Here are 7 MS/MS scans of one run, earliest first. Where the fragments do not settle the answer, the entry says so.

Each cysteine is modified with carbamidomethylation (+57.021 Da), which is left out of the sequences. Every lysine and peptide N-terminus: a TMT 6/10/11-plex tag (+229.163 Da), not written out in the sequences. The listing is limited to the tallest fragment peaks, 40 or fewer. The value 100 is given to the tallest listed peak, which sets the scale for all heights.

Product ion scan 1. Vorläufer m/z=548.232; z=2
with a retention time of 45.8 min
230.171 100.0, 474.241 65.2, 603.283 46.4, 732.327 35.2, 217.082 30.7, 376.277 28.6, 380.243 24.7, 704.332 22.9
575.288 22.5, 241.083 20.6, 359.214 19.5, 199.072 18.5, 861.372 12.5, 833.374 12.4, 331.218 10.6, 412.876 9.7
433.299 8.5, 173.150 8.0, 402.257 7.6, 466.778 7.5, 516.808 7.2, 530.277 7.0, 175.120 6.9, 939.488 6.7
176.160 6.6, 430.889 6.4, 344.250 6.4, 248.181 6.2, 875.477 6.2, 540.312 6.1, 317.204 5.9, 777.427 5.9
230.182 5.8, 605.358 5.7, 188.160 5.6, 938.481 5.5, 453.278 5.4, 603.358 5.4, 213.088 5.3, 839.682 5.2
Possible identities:
1) EDEEEES [about even, 50%]
2) something unlisted [about even, 50%]
Marked peaks:
  217.08 y_2-H2O
  230.17 whole tag
  331.22 a_1
  359.21 b_1
  474.24 b_2
  575.29 a_3
  603.28 b_3
  704.33 a_4
  732.33 b_4
  833.37 a_5
  861.37 b_5

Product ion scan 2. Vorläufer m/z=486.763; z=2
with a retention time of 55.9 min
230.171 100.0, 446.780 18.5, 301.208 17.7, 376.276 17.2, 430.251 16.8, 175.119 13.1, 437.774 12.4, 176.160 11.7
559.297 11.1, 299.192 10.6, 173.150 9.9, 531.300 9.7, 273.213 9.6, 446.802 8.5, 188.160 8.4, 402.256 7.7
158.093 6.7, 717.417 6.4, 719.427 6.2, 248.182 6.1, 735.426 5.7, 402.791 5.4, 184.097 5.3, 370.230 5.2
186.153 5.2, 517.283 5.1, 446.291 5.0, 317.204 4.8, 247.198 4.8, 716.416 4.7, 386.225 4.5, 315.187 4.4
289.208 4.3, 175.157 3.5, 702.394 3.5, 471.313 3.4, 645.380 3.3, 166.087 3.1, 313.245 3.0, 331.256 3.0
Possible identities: no confident match

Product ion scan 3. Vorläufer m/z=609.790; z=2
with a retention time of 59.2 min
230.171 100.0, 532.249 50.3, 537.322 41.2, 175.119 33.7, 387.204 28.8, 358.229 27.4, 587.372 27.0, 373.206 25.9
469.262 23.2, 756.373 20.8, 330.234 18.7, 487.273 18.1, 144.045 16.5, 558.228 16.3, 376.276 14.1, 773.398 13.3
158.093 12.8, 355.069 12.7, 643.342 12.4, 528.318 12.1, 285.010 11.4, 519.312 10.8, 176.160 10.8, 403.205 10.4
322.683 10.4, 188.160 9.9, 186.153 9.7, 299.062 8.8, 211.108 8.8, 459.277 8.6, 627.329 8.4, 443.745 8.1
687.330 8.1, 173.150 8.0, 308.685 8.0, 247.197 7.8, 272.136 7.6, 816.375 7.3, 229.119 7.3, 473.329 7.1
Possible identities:
1) Y(ph)ITENNR [less likely, 25%]
2) something unlisted [more likely than not, 75%]
Marked peaks:
  158.09 y_1-NH3
  175.12 y_1
  230.17 whole tag
  272.14 y_2-NH3
  403.21 y_3
  532.25 y_4
  687.33 b_3
  816.38 b_4

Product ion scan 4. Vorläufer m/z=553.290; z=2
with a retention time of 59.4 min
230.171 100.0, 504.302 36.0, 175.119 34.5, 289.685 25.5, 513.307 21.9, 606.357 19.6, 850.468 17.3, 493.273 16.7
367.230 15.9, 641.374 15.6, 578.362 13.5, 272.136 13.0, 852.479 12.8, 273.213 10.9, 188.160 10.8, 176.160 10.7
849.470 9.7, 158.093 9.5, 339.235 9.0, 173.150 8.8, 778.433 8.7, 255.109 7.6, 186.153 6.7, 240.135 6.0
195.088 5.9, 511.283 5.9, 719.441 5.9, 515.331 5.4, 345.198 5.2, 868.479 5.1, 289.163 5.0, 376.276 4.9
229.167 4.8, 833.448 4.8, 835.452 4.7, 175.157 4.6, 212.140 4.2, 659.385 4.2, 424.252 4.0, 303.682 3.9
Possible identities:
1) HGS(ph)ILNR [highly likely, 95%]
Matched intensity: 57%
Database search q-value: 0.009
Protein: Rho guanine nucleotide exchange factor 12 (Arhgef12, Q8R4H2)
Marked peaks:
  158.09 y_1-NH3
  175.12 y_1
  230.17 whole tag
  272.14 y_2-NH3
  289.16 y_2
  303.68 b_4-H3PO4^2
  339.24 a_1
  367.23 b_1
  424.25 b_2
  493.27 b_3-H3PO4
  504.30 p-H3PO4^2
  515.33 y_4
  606.36 b_4-H3PO4
  641.37 y_6-H3PO4
  719.44 b_5-H3PO4

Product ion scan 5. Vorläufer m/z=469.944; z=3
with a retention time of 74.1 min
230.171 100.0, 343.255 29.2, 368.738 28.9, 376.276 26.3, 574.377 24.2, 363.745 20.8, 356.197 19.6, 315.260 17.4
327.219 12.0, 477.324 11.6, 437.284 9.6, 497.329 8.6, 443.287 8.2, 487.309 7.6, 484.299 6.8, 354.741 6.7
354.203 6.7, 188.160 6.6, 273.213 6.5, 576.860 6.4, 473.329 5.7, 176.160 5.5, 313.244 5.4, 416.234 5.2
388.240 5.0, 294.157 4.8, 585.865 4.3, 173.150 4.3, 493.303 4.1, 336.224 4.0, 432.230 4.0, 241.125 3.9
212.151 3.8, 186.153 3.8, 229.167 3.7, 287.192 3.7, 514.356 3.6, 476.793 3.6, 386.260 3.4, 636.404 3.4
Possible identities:
1) LPGRT(ph)PTK [about even, 60%]
2) something unlisted [about even, 40%]
Marked peaks:
  230.17 whole tag
  315.26 a_1
  327.22 b_4^2
  343.26 b_1
  368.74 b_5-H3PO4^2
  376.28 y_1
  437.28 p-H3PO4^3
  477.32 y_2
  484.30 y_7-H3PO4^2
  497.33 b_3
  574.38 y_3
  636.40 b_4-NH3

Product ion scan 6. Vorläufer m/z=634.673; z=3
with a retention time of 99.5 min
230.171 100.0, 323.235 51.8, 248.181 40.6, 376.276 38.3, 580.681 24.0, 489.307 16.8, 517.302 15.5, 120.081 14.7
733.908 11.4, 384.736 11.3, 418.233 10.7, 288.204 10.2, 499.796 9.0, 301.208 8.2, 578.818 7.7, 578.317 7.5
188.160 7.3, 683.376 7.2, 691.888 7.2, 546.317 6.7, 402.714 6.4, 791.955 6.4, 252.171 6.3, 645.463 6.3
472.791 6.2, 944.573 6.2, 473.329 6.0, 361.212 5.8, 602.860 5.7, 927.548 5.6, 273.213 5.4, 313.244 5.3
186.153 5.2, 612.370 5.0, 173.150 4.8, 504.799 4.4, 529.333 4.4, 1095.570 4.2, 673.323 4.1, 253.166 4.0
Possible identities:
1) MGVM(ox)T(ph)LPSDLRK [highly likely, 90%]
Matched intensity: 52%
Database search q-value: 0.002
Marked peaks:
  230.17 whole tag
  323.24 y_3^2
  361.21 b_1
  376.28 y_1
  418.23 b_2
  472.79 y_6^2
  489.31 a_3
  517.30 b_3
  529.33 y_7^2
  645.46 y_3
  927.55 y_6-NH3
  944.57 y_6

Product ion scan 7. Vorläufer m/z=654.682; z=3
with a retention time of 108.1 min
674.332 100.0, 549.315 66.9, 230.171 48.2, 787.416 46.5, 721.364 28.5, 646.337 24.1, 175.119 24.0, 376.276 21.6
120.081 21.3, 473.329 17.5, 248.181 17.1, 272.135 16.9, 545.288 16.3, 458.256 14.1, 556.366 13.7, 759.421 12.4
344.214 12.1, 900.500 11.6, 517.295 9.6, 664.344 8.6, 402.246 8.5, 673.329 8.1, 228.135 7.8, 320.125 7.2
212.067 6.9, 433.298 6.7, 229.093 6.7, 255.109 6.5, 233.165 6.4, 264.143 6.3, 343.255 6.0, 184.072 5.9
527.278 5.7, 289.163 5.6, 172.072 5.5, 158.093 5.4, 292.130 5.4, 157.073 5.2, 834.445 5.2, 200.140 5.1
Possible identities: no reliable match

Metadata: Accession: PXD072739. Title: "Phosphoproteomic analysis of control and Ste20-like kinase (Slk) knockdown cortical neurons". The sample under study is from Mus musculus. The study asks which phosphorylation sites in mouse cortical neurons depend on the kinase SLK. Cultured neurons were transduced with control or shRNA against Slk lentivirus (5 replicates each), TMT10plex-labelled, combined, phospho-enriched and fractionated, so each run holds all conditions mixed. The sample: material: cultured cortical neurons; time: 14-15 days in vitro; medium: Basal Medium Eagle with B-27, FBS, glucose, L-glutamine; extract: phosphopeptide enrichment; mixed conditions: control vector (channels 126-128C) and Slk knockdown shRNA (channels 129N-131). Digestion of the proteins employed trypsin. Spectra were recorded on Q Exactive using HCD fragmentation.